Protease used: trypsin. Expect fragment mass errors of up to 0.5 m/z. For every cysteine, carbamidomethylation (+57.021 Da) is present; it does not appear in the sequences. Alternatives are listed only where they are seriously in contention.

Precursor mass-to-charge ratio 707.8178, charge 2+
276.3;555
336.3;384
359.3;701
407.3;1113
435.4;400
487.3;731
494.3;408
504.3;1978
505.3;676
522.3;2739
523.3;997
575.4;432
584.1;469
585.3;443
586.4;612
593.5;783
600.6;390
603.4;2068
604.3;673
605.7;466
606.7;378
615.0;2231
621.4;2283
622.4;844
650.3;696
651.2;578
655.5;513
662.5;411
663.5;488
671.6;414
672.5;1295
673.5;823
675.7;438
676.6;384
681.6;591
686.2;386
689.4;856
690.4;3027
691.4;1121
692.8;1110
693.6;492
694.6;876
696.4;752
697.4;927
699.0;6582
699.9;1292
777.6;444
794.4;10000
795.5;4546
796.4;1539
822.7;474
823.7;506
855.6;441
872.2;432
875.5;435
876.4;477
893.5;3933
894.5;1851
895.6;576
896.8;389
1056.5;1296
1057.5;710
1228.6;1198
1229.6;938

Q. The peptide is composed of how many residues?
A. 13 residues.

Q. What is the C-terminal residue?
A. Residue: arginine (R).

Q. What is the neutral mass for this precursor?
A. Taking the proton mass 1.00728 off the m/z and then multiplying by 2 gives 1413.621 Da.

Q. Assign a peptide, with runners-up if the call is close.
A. SVGDYVSGQDMTR
Estimated probability: 0.99

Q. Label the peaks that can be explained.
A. 276.3 -> y2; 407.3 -> y3; 650.3 -> y5; 794.4 -> y7; 893.5 -> y8; 1056.5 -> y9; 586.4 -> y10++; 1228.6 -> y11; 615.0 -> y11++; 359.3 -> b4; 621.4 -> b6; 689.4 -> y6-H2O; 603.4 -> b6-H2O; 494.3 -> a5; 504.3 -> b5-H2O or y4-H2O; 522.3 -> y4 or b5; 690.4 -> b7-H2O or y6-NH3; 699.0 -> precursor-H2O++; 604.3 -> b6-H2O M+1; 622.4 -> b6 M+1; 795.5 -> y7 M+1; 894.5 -> y8 M+1; 1057.5 -> y9 M+1; 1229.6 -> y11 M+1

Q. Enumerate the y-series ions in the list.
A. y2, y3, y5, y7, y8, y9, y10 and y11.

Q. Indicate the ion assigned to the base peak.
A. Identity of m/z 794.4: y7 - the last 7 residues (SGQDMTR), charge 1+.

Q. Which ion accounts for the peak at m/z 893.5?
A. m/z 893.5 is assigned as y8, that is, the last 8 residues (VSGQDMTR), charge 1+.

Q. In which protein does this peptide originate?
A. Acyl-CoA dehydrogenase 6 (A0A8W8N0W7), residues 344 to 356; the same sequence is also encoded elsewhere (other genes: 1).